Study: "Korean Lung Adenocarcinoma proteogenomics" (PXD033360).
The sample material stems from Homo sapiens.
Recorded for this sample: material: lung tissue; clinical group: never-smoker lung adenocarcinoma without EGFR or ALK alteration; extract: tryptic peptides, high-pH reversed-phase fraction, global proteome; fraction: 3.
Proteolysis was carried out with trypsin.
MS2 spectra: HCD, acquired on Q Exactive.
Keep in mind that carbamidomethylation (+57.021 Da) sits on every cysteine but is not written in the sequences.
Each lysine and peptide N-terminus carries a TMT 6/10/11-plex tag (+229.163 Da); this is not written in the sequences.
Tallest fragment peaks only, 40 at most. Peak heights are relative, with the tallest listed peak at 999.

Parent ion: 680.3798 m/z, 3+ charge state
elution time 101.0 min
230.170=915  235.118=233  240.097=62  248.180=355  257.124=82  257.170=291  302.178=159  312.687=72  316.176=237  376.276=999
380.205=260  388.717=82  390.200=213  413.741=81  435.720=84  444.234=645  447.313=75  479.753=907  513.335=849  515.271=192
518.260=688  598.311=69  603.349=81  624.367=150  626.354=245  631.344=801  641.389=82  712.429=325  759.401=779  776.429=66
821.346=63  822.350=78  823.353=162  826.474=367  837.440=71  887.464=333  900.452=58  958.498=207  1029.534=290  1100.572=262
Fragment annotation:
376.28  y1+
513.34  y2+
257.17  y2++
641.39  y3+
712.43  y4+
826.47  y5+
413.74  y5++
390.20  b1+
518.26  b2+
631.34  b3+
759.40  b4+
887.46  b5+
958.50  b6+
1029.53  b7+
1100.57  b8+
624.37  y3-NH3+
312.69  y3-NH3++
603.35  a3+
257.12  QQ internal
230.17  whole tag
First choice: CQLQQAAALNAQHK - 99%
PTMs: only the fixed ones | Formula: C81[13C]8H149N25[15N]2O25S | Precursor error: +1.4 ppm | Intensity explained: 66% | Backbone bonds with an ion: 13 of 13 | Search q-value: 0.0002 | Organism: Homo sapiens | Observed mass: 2038.118 Da | Stretches of unproven order: none